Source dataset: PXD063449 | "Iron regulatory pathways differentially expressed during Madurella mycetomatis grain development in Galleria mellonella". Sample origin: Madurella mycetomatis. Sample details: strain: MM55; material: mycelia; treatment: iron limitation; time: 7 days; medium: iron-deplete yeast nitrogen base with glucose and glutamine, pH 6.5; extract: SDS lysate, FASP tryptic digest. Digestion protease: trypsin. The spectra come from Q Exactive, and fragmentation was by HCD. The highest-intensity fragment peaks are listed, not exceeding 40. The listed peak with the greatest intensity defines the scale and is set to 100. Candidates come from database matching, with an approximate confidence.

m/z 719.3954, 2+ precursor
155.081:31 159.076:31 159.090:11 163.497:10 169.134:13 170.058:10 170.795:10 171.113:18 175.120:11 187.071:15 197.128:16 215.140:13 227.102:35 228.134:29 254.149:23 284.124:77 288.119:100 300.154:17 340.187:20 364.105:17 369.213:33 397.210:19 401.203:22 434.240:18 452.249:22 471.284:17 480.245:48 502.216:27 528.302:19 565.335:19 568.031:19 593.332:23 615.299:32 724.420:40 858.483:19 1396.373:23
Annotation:
b3 288.119
GPE internal 284.124
PVGPE internal 480.245
y7 724.420
b6 615.299
b2 159.076
PVGPEL internal 593.332
PVG internal 254.149
b4 401.203
PEL internal 340.187
GPEL internal 397.210
y5 528.302
y4 471.284
GEI internal 300.154
Sequences that fit: {"TGEIVDVPVGPELL": 0.99}
Calculated mass: 1436.7763 Da; Precursor mass error: -0.0 ppm; Backbone bonds with an ion: 7 of 13; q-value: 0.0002; Protein match: ATP synthase subunit alpha (MMYC01_208904, A0A175VRU2); Protein positions: 133-146; Protein's organism: Madurella mycetomatis; Observed mass: 1436.776 Da; Specificity: one end was not made by the enzyme; Order not shown by the fragments: T1-G2, V5-D6, P8-V9, P11-L14